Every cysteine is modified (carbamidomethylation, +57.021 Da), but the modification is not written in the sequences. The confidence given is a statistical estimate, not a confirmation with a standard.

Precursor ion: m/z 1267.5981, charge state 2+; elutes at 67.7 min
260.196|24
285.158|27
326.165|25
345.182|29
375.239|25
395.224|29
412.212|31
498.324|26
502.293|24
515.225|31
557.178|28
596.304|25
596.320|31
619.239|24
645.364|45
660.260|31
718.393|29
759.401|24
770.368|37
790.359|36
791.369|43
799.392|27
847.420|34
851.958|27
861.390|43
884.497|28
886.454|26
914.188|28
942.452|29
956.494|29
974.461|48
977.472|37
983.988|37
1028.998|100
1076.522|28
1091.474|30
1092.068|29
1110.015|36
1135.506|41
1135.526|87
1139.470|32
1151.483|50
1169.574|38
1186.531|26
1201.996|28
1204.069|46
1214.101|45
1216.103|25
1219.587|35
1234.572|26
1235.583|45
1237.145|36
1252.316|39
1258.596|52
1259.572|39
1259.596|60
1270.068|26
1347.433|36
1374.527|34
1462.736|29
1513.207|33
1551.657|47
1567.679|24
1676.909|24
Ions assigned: 395.22 y(3); 790.36 b(7); 861.39 b(8); 1258.60 parent-H2O^2+
Sequences that fit:
1. FTDDPTLAICNDSGGSVFELTFK, 0.60

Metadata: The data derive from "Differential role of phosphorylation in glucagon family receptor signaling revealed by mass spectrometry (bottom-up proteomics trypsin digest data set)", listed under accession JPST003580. Origin (species): Homo sapiens. Sample conditions: strain: FreeStyle 293-F; material: cells; treatment: glucagon (1-29); dose: 1 µM; time: 10 min. The proteins had been digested by trypsin.